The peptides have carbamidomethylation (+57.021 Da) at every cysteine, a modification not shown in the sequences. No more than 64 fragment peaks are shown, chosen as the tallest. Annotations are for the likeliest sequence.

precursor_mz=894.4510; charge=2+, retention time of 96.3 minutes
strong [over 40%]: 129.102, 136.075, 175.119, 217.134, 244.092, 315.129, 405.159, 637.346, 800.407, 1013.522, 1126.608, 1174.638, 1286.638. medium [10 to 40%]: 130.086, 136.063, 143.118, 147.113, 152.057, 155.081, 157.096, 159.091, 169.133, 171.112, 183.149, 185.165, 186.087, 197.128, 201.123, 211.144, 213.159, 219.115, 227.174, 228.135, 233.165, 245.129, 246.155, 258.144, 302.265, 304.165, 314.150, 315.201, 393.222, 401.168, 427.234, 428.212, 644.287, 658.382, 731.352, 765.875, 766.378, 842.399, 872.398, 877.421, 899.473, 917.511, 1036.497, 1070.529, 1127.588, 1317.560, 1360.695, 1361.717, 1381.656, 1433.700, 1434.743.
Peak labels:
y1 +R	175.119
y2 +A	246.155
y3 +F	393.222
y5 +PF	637.346
y6 +Y	800.407
y7 +V	899.473
y8 +N	1013.522
y9 +I	1126.608
y10 +C	1286.638
y11 +F	1433.700
y12++ +P	765.875
b2 +IG	171.112
b3 +S	258.144
b6-H2O	644.287
b8-NH3	872.398
a2	143.118
int. PFC	405.159
int. PFCINV	731.352
Y immonium	136.075
y12++ isotope	766.378
Possible peptides: {"IGSPFCINVYPFFAR": "99%"}
Molecular formula: C86H122N20O20S
Bonds covered: 12 of 14
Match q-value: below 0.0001
Protein match: Endo-1,3-beta-glucanase, family GH17 (Esi_0128_0015, D8LDW7)
Organism: Ectocarpus siliculosus
Measured neutral mass: 1786.887 Da
Stretches of unproven order: I1-G2, P11-F12

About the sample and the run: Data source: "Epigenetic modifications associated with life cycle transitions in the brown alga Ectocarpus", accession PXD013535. Derived from Ectocarpus siliculosus. Proteins were cut into peptides with trypsin. Mass spectrometer: Q Exactive HF-X. Fragmentation method: HCD.